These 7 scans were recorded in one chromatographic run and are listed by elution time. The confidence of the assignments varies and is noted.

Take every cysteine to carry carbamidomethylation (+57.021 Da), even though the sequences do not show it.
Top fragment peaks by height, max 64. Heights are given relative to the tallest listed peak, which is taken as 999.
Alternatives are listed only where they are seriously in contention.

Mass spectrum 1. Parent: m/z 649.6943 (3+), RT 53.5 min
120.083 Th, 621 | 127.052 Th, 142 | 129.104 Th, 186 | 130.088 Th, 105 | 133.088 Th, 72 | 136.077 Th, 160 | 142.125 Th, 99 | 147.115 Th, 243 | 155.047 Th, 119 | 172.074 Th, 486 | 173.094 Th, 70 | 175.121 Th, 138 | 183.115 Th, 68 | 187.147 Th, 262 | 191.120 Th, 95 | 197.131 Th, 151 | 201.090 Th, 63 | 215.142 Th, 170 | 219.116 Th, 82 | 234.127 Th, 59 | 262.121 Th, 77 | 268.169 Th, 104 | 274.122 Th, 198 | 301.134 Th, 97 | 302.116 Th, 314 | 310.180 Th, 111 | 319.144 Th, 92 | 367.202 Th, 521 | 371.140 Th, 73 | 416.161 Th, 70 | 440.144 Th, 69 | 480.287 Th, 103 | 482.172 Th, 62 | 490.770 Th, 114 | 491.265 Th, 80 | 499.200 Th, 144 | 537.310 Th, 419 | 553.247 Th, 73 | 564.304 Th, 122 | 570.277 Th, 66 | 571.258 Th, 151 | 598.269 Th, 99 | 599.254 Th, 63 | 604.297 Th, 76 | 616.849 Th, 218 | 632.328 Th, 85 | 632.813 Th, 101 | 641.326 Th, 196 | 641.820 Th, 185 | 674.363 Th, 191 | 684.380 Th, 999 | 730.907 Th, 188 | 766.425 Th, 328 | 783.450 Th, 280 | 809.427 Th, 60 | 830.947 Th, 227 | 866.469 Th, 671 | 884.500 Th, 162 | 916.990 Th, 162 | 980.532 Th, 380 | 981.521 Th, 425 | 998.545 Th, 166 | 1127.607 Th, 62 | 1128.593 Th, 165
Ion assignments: {"y1": 175.121, "y11++": 616.849, "y12++": 674.363, "y13++": 730.907, "y14++": 766.425, "y15++": 830.947, "y16++": 866.469, "y17++": 916.990, "b2": 215.142, "b2-H2O": 197.131, "b3-H2O": 268.169, "a2": 187.147, "imm F": 120.083}
Potential peptides: {"LTAEAIDAGGIREVFIDR picked at isotope +1": 0.90}
Molecular formula: C85H140N24O28
Matched intensity: 29%
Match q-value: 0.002
Precursor neutral mass: 1946.061 Da (M+1 peak)
Order not fixed by the main ion series: A8-D17

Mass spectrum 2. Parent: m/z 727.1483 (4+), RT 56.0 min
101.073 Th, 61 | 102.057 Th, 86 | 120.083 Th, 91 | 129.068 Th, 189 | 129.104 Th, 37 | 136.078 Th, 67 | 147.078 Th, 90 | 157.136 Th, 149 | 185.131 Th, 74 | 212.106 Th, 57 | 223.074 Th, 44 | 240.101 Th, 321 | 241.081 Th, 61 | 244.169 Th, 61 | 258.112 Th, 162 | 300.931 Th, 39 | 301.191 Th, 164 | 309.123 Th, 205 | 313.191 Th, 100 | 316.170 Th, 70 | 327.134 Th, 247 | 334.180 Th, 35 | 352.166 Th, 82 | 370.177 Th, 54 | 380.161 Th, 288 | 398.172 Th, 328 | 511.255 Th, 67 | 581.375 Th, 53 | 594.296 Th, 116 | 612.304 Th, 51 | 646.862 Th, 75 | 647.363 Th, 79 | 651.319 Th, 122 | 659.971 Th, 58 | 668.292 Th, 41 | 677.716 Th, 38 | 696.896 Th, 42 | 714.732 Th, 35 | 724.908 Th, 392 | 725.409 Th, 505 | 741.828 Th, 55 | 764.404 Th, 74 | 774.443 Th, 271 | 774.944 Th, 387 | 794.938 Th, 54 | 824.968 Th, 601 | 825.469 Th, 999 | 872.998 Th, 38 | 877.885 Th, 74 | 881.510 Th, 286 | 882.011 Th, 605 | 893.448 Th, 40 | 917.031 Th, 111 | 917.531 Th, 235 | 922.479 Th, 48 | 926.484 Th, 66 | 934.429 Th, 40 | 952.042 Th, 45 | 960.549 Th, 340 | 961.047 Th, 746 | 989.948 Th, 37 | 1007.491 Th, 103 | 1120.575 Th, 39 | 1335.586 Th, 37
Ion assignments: no ion series assigned
Potential peptides: no reliable match
Precursor neutral mass: 2904.564 Da

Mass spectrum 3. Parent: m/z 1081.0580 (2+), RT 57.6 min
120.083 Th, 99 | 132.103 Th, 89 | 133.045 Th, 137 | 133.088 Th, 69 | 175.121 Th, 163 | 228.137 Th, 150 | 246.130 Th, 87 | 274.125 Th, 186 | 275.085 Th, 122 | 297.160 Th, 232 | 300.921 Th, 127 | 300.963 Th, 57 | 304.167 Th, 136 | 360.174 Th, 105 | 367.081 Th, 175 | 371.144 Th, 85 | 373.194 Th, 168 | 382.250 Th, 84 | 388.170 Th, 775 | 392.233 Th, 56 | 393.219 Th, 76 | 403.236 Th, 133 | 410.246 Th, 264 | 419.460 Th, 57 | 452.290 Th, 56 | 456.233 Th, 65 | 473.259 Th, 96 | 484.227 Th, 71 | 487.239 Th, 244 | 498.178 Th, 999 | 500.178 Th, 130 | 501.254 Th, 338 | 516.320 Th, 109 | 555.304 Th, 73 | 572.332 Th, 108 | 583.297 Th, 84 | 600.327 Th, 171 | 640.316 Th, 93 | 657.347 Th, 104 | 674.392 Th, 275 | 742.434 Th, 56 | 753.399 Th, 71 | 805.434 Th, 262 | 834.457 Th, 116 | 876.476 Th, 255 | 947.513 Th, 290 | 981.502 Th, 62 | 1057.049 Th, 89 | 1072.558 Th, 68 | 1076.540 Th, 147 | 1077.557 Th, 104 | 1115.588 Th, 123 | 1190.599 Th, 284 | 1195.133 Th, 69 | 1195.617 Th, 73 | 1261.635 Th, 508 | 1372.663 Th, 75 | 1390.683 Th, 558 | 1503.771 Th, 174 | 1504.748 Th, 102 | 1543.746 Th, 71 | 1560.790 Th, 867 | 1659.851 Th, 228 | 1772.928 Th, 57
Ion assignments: {"y1": 175.121, "y2": 304.167, "y3": 403.236, "y4": 516.320, "y6": 674.392, "y7": 805.434, "y8": 876.476, "y9": 947.513, "y11": 1190.599, "y12": 1261.635, "y13": 1390.683, "y14": 1503.771, "y15": 1560.790, "y16": 1659.851, "b2": 228.137, "b3": 388.170, "b4": 501.254, "b5": 600.327, "b6": 657.347, "b15": 1543.746, "y13-H2O": 1372.663, "b3-NH3": 371.144, "b4-NH3": 484.227, "b5-NH3": 583.297, "b6-NH3": 640.316, "a3": 360.174, "a4": 473.259, "a5": 572.332, "CL-CO internal": 246.130, "CL internal": 274.125, "NC internal": 275.085, "CLV internal": 373.194, "NCLV internal": 487.239, "imm C(cam)": 133.045}
Potential peptides: {"LNCLVGLEANEAAMGTLVER picked at isotope +1": 0.98}
Molecular formula: C90H154N26O31S2
Matched intensity: 66%
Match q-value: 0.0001
Precursor neutral mass: 2160.101 Da (M+1 peak)
Order not fixed by the main ion series: L1-N2, N10-E11

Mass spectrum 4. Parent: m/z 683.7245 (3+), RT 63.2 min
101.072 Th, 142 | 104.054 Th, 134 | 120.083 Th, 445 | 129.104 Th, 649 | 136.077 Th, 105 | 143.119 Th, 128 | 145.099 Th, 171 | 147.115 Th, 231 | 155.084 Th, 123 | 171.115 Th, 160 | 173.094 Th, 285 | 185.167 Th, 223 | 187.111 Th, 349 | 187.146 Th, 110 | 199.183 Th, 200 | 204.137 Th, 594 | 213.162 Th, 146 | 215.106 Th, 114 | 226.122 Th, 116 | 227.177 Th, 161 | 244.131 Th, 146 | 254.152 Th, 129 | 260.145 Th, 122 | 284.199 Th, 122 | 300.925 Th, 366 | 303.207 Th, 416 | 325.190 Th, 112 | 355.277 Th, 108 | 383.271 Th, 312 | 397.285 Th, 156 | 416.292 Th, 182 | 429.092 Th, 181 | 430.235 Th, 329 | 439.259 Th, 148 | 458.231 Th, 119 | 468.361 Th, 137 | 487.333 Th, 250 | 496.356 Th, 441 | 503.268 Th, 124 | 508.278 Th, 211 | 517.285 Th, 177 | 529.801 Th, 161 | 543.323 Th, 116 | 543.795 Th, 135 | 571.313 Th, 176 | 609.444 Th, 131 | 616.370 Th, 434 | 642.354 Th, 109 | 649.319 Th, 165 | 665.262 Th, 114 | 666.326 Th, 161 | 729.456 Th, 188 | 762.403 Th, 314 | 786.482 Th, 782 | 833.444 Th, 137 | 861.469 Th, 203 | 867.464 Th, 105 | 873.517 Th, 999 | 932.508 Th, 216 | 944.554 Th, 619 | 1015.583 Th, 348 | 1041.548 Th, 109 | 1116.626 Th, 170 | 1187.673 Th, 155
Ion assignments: {"y1": 147.115, "y2": 204.137, "y3": 303.207, "y4": 416.292, "y5": 487.333, "y6": 616.370, "y7": 729.456, "y8": 786.482, "y9": 873.517, "y10": 944.554, "y11": 1015.583, "y12": 1116.626, "y13": 1187.673, "b2": 260.145, "b5": 649.319, "b6": 762.403, "b7": 861.469, "b8": 932.508, "b9++": 517.285, "y1-H2O": 129.104, "y2-NH3": 187.111, "b9-H2O++": 508.278, "b10-H2O++": 543.795, "VA-CO internal": 143.119, "AT-CO internal": 145.099, "AT-H2O internal": 155.084, "VA internal": 171.115, "AT internal": 173.094, "LV-CO internal": 185.167, "LV internal": 213.162, "ATA-H2O internal": 226.122, "ATA internal": 244.131, "LVA internal": 284.199, "NFQL internal": 503.268, "imm Q": 101.072, "imm M": 104.054, "imm F": 120.083}
Potential peptides: {"MKNFQLVATAASGIEALVGK picked at isotope +1": 0.99}
Molecular formula: C91H154N24O27S
Matched intensity: 70%
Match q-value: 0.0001
Precursor neutral mass: 2048.152 Da (M+1 peak)
Order not fixed by the main ion series: M1-K2, N3-Q5

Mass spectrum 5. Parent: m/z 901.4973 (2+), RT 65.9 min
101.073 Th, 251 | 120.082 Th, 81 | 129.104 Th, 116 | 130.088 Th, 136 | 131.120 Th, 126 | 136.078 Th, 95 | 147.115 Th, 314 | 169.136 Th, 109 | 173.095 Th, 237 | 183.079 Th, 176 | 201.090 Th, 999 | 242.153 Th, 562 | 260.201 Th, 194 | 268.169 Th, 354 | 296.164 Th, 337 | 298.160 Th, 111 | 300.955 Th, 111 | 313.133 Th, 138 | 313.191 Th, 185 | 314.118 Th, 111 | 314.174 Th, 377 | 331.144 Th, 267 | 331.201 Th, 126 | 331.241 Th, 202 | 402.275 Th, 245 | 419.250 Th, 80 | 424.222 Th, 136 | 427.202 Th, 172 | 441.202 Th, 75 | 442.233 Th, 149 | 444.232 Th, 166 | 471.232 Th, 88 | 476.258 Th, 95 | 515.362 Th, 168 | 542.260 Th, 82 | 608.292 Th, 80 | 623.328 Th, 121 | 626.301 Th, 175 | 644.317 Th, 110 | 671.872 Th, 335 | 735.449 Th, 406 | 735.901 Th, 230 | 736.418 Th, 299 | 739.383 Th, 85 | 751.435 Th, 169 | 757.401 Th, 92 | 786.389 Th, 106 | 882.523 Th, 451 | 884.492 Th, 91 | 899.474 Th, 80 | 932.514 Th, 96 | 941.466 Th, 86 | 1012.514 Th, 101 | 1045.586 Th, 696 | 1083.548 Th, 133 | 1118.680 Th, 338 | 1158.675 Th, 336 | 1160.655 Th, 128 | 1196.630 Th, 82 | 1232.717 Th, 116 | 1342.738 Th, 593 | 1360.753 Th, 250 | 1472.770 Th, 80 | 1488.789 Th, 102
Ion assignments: {"y1": 147.115, "y2": 260.201, "y3": 331.241, "y4": 402.275, "y5": 515.362, "y7": 735.449, "y8": 882.523, "y9": 1045.586, "y10": 1158.675, "y11": 1360.753, "y12": 1488.789, "b2": 201.090, "b3": 314.174, "b4": 442.233, "b5": 644.317, "b6": 757.401, "y1-H2O": 129.104, "y1-NH3": 130.088, "b2-H2O": 183.079, "b3-H2O": 296.164, "b4-H2O": 424.222, "b5-H2O": 626.301, "b6-H2O": 739.383, "a2": 173.095, "IQ internal": 242.153, "AIQ internal": 313.191, "QW[Oxidation] internal": 331.144, "IQW[Oxidation] internal": 444.232, "imm Q": 101.073, "imm F": 120.082, "imm Y": 136.078}
Potential peptides: {"EAIQW[Oxidation]LYFGYLAAIK": 0.90}
Molecular formula: C89H128N18O22
Matched intensity: 62%
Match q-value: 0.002
Precursor neutral mass: 1800.980 Da
Order not fixed by the main ion series: E1-A2, G9-Y10

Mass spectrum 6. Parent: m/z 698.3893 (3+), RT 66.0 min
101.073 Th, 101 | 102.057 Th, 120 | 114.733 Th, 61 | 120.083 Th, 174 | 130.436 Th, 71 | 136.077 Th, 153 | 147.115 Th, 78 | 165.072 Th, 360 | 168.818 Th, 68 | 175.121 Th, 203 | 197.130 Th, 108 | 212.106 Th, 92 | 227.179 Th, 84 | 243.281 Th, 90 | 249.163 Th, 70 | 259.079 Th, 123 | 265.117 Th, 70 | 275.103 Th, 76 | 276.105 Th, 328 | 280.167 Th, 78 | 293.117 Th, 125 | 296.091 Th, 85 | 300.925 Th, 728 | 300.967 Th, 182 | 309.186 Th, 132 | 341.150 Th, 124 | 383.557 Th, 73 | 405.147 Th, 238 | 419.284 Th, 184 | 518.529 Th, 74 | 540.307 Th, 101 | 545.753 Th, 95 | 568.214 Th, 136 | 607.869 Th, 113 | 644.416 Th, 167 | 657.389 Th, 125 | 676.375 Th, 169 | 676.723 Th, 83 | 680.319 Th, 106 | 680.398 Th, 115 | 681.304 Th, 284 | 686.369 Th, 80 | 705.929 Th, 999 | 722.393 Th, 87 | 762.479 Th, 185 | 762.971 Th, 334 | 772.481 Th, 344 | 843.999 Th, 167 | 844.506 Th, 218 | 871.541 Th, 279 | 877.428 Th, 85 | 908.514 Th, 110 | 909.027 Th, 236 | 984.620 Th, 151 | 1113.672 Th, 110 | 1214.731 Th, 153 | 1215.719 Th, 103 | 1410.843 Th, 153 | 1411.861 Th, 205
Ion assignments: {"y1": 175.121, "y5": 644.416, "y6": 772.481, "y7": 871.541, "y8": 984.620, "y9": 1113.672, "y10": 1214.731, "y10++": 607.869, "y11++": 657.389, "y12": 1410.843, "y12++": 705.929, "y13++": 762.479, "y14++": 843.999, "y15++": 908.514, "b2": 276.105, "b3": 405.147, "b4": 568.214, "b5": 681.304, "b7": 877.428, "b2-CH4SO": 212.106, "b2-NH3": 259.079, "b3-CH4SO": 341.150, "PV internal": 197.130, "EY internal": 293.117, "PVTEL internal": 540.307, "imm Q": 101.073, "imm E": 102.057, "imm Y": 136.077, "y14++ 13C": 844.506}
Potential peptides: {"M[Oxidation]QEYLPVTELVQEVLKR picked at isotope +2": 0.99}
Molecular formula: C93H155N23O29S
Matched intensity: 56%
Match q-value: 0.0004
Precursor neutral mass: 2092.146 Da (M+2 peak)
Order not fixed by the main ion series: M1-Q2, E13-K16

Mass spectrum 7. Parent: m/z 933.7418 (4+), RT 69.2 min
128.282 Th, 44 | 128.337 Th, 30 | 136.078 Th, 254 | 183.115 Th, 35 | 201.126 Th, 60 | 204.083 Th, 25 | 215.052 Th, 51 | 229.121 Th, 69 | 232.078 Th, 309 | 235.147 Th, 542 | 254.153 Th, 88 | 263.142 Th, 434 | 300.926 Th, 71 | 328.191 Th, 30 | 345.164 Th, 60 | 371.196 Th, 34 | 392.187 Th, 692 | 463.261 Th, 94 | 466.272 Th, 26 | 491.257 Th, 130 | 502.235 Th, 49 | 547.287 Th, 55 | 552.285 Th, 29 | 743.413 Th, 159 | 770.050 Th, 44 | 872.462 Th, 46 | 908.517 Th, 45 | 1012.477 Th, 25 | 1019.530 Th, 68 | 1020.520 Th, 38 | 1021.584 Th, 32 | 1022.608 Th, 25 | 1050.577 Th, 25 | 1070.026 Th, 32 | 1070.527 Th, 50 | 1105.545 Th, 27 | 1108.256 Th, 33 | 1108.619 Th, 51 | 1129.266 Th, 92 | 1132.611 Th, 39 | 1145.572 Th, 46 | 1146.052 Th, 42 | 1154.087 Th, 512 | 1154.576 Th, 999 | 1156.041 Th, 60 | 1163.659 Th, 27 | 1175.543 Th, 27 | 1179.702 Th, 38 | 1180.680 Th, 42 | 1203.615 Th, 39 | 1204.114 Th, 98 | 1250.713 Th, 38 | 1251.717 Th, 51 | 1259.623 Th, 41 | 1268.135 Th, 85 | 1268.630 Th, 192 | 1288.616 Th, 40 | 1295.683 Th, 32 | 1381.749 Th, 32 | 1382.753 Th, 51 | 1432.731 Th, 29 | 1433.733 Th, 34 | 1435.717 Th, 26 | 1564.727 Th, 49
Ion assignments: {"y5": 552.285, "y10": 1050.577, "y11": 1163.659, "y32+++": 1129.266, "b2": 232.078, "b3": 345.164, "a2": 204.083, "imm Y": 136.078}
Potential peptides: {"ACIPEESIHSM[Oxidation]PFPITVEAVASALLAADKIGANYK picked at isotope +2": 0.55}
Precursor neutral mass: 3730.938 Da (M+2 peak)

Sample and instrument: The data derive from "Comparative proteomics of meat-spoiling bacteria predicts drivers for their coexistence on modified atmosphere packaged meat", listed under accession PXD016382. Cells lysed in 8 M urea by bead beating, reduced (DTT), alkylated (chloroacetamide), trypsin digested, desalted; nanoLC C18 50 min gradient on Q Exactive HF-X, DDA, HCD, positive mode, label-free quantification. Experimental condition: material: bacterial cells; medium: meat simulation medium; time: exponential growth phase. Proteolysis: trypsin. Acquisition details: instrument Q Exactive HF-X, fragmentation HCD.